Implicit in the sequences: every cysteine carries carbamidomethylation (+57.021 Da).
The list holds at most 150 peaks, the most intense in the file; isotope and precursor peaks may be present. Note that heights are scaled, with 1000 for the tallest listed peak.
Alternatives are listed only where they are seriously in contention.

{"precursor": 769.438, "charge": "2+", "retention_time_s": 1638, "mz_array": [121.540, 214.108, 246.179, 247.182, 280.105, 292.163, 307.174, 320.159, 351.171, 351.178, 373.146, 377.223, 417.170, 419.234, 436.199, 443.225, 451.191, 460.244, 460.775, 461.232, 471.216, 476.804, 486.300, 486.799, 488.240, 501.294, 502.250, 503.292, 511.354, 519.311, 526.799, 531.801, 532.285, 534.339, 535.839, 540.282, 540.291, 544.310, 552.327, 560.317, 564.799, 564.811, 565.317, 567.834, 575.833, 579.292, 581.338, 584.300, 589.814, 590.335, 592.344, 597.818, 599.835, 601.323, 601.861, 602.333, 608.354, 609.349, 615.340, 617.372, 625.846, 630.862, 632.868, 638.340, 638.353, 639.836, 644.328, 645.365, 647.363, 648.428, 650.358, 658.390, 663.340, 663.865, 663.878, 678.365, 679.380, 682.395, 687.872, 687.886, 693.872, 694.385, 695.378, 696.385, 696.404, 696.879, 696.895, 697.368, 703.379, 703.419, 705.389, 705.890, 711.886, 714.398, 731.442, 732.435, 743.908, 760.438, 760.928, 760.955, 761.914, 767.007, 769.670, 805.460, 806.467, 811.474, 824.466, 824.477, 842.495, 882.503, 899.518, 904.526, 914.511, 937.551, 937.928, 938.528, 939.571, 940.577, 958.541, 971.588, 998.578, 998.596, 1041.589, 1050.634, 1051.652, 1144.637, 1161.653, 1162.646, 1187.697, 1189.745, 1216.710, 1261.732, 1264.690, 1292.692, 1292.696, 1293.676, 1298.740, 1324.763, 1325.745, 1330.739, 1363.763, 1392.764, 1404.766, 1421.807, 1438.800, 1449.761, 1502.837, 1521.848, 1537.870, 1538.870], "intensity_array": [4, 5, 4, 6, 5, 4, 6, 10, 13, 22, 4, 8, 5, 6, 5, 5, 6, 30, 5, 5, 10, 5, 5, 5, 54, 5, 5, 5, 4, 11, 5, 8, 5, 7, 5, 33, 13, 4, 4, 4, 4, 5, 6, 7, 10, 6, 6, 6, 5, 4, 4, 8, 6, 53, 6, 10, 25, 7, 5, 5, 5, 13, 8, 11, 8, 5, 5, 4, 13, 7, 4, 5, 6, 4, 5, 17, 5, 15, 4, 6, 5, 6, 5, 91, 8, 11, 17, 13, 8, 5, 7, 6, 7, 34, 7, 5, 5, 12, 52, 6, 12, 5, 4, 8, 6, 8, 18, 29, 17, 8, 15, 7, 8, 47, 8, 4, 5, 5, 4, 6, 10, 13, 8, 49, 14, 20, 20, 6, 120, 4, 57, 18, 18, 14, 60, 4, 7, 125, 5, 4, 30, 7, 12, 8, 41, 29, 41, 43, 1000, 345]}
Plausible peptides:
#1 VNHHLLKGVYMVK (very strong, 99%)
Chemical formula: C71H116N20O16S
Explained intensity: 71%
Bond coverage: 11 of 12
Residues whose order the peaks leave open: V12-K13
Interpreted peaks:
246.179 y2
320.159 GVY internal
351.178 b3
377.223 y3
460.244 a4
460.775 y8-NH3²⁺
471.216 b4-NH3
488.240 b4
501.294 HHLL internal
502.250 NHHL internal
540.282 y4
581.338 b10²⁺
584.300 b5-NH3
601.323 b5
638.340 b11-NH3²⁺
687.872 b12-NH3²⁺
696.385 y6
697.368 b6-NH3
714.398 b6
760.438 prec-H2O²⁺
760.928 prec-NH3²⁺
824.466 y7
824.477 b7-H2O
842.495 b7
882.503 b8-NH3
899.518 b8
937.551 y8
998.596 b9
1050.634 y9
1144.637 b10-NH3
1161.653 b10
1162.646 b10 13C
1187.697 y10
1264.690 a11
1292.692 b11
1324.763 y11
1438.800 y12
1537.870 prec
1538.870 prec 13C

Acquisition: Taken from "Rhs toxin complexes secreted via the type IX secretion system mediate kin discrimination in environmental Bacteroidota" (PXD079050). The sample was prepared from Chryseobacterium nematophagum. Recorded for this sample: material: culture supernatant (secreted proteins); genotype: wild type; time: overnight culture; extract: TCA precipitation. The proteins were cleaved with trypsin. Data acquired on timsTOF HT.